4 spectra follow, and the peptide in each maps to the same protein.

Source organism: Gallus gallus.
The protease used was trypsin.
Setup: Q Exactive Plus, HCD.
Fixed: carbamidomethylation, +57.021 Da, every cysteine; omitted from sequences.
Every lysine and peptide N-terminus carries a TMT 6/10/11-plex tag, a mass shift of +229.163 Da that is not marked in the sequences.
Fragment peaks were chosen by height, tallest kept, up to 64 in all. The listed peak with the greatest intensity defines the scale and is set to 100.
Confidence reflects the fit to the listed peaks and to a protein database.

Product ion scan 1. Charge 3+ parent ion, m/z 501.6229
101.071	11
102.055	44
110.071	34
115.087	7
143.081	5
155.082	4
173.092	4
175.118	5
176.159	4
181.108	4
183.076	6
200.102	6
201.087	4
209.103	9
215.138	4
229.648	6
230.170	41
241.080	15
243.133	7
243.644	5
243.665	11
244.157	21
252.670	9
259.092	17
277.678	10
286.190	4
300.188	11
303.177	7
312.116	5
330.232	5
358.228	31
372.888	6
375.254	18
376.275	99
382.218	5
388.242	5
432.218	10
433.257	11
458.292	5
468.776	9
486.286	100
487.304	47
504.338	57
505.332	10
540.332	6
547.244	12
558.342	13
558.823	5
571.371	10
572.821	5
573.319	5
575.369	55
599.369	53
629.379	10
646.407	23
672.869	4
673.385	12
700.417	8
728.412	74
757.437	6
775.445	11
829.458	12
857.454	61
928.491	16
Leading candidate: QQLEEAAQK
Estimated probability: 99%
Competing matches: none
Fragment ions: {"Q immonium": 101.071, "E immonium": 102.055, "int AA-CO": 115.087, "int AA": 143.081, "int EA-CO": 173.092, "int EA-H2O": 183.076, "int AQ": 200.102, "int EA": 201.087, "int LE-CO": 215.138, "cleaved tag": 230.170, "int EE-H2O": 241.080, "int LE": 243.133, "y_2-NH3 2+": 244.157, "y_2 2+": 252.670, "int EE": 259.092, "a_1": 330.232, "b_1": 358.228, "y_1": 376.275, "a_2": 458.292, "b_2": 486.286, "y_2-NH3": 487.304, "y_2": 504.338, "y_3-NH3": 558.342, "a_3": 571.371, "y_8 2+": 573.319, "y_3": 575.369, "b_3": 599.369, "y_4-NH3": 629.379, "y_4": 646.407, "a_4": 700.417, "b_4": 728.412, "y_5-H2O": 757.437, "y_5": 775.445, "a_5": 829.458, "b_5": 857.454, "b_6": 928.491}

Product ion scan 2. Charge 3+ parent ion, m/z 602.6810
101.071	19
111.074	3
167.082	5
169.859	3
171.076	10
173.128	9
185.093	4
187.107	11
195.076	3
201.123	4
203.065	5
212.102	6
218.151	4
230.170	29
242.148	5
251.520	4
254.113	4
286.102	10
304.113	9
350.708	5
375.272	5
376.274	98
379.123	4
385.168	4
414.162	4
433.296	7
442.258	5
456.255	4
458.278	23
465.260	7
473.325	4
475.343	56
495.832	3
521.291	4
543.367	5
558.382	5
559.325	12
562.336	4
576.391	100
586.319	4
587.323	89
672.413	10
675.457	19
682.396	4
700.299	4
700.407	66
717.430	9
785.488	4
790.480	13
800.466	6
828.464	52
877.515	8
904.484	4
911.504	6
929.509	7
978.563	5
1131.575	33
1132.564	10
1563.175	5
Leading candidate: LDELQTSDVTVK
Estimated probability: 99%
Competing matches: none
Fragment ions: {"Q immonium": 101.071, "int VT-CO": 173.128, "int VT": 201.123, "int SD": 203.065, "cleaved tag": 230.170, "int LQ": 242.148, "int TSD-H2O": 286.102, "int TSD": 304.113, "y_1": 376.274, "b_2": 458.278, "y_2": 475.343, "y_3-H2O": 558.382, "a_3": 559.325, "y_3": 576.391, "b_3": 587.323, "a_4": 672.413, "y_4": 675.457, "b_4-H2O": 682.396, "b_4": 700.407, "y_5": 790.480, "a_5": 800.466, "b_5": 828.464, "y_6": 877.515, "b_6-H2O": 911.504, "b_6": 929.509, "y_7": 978.563, "b_8": 1131.575}

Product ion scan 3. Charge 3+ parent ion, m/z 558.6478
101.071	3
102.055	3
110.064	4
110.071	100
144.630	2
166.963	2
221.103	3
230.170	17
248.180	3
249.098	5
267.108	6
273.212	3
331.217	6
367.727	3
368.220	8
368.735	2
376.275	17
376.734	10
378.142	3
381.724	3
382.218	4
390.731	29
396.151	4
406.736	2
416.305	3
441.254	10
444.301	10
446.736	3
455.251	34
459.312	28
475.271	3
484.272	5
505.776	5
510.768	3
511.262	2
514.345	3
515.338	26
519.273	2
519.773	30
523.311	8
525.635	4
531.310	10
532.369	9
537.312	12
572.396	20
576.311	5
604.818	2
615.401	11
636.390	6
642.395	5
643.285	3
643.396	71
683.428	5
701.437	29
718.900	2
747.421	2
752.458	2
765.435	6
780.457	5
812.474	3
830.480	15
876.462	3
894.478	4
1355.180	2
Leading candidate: TIAQHEELM[+15.9949]K
Estimated probability: 99%
Competing matches: none
Fragment ions: {"Q immonium": 101.071, "E immonium": 102.055, "H immonium": 110.071, "cleaved tag": 230.170, "int HE-H2O": 249.098, "int HE": 267.108, "b_1": 331.217, "y_1": 376.275, "int HEE-H2O": 378.142, "b_5-H2O 2+": 381.724, "b_5-NH3 2+": 382.218, "b_5 2+": 390.731, "int HEE": 396.151, "a_2": 416.305, "b_2": 444.301, "b_6-NH3 2+": 446.736, "b_6 2+": 455.251, "y_2-CH4SO": 459.312, "b_7-H2O 2+": 510.768, "b_7-NH3 2+": 511.262, "b_3": 515.338, "b_7 2+": 519.773, "y_2": 523.311, "p-CH4SO 3+": 537.312, "y_3-CH4SO": 572.396, "b_8 2+": 576.311, "a_4": 615.401, "y_3": 636.390, "b_4": 643.396, "y_4-CH4SO": 701.437, "y_4-H2O": 747.421, "a_5": 752.458, "y_4": 765.435, "b_5": 780.457, "y_5-CH4SO": 830.480, "y_5-H2O": 876.462, "y_5": 894.478}

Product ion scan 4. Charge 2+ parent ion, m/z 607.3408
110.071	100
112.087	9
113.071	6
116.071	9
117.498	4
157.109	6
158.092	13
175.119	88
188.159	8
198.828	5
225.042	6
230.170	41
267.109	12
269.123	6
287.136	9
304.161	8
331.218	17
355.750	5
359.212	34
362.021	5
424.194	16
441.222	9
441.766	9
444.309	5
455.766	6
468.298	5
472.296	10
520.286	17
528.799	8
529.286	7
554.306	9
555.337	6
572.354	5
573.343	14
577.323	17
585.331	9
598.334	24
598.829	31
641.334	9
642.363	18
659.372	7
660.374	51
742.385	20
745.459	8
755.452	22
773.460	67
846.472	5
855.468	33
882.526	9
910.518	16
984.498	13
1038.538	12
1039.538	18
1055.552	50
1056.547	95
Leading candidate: EITSLHER
Estimated probability: 99%
Competing matches: none
Fragment ions: {"H immonium": 110.071, "R-NH3 immonium": 112.087, "y_1-H2O": 157.109, "y_1-NH3": 158.092, "y_1": 175.119, "cleaved tag": 230.170, "int HE": 267.109, "y_2-NH3": 287.136, "y_2": 304.161, "a_1": 331.218, "b_1": 359.212, "y_3-NH3": 424.194, "y_3": 441.222, "b_6 2+": 455.766, "b_2": 472.296, "b_7 2+": 520.286, "y_4": 554.306, "b_3-H2O": 555.337, "b_3": 573.343, "p-H2O 2+": 598.334, "p-NH3 2+": 598.829, "y_5": 641.334, "b_4-H2O": 642.363, "b_4": 660.374, "y_6": 742.385, "b_5-H2O": 755.452, "b_5": 773.460, "y_7": 855.468, "a_6": 882.526, "b_6": 910.518}

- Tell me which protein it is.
  Nucleoprotein TPR (TPR, A0A8V0ZIK0).